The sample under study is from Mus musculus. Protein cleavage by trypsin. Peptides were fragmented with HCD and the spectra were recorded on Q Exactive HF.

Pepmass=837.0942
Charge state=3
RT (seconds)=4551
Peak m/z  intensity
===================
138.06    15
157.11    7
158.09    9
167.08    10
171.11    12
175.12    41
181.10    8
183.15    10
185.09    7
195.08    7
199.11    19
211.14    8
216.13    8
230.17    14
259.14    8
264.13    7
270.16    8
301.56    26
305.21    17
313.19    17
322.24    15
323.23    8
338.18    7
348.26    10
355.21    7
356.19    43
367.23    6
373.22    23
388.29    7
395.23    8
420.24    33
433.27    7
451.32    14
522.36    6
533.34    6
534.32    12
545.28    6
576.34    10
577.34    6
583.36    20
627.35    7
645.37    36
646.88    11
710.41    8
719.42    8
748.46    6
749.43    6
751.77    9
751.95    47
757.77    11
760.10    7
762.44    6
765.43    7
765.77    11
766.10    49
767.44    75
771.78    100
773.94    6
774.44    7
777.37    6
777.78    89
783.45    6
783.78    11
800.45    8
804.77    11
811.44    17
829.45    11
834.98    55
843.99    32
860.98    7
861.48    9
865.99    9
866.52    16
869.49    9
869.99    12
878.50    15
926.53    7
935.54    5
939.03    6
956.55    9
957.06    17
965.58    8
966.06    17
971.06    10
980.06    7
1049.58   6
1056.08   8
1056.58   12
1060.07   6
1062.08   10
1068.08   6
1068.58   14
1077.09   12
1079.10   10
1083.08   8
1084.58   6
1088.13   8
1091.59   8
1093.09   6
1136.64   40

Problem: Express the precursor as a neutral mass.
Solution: That works out to 2508.261 Da: (m/z − 1.00728) × 3.

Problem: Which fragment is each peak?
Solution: y7 (767.44) | y16-H3PO4 2+ (834.98) | y14 2+ (751.95) | y3-NH3 (356.19) | y1 (175.12) | y11 (1136.64) | b3-H3PO4 (645.37) | b1 (420.24) | y3 (373.22) | y5 (583.36) | NVV internal (313.19) | cleaved tag (305.21) | y8 (866.52) | b17-H3PO4 2+ (1068.58) | y12 2+ (646.88) | b2 (576.34) | y1-NH3 (158.09) | PSPL internal (395.23) | y2-NH3 (259.14) | y9 (965.58) | y1-H2O (157.11) | y3-H2O (355.21) | y7-H2O (749.43)

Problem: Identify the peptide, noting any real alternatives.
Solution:
1. [TMTpro]-DRS[Phospho]PS[Phospho]PLRGNVVPSPLPTR, probability 0.99

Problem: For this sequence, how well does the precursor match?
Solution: The expected m/z is 837.0931, making the error +1.3 ppm.

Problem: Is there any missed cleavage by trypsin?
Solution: The number of missed sites is 2: after R2 and R8.

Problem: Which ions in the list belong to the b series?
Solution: b1 and b2.

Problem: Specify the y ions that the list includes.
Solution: y1, y3, y5, y7, y8, y9, y11, y12 and y14.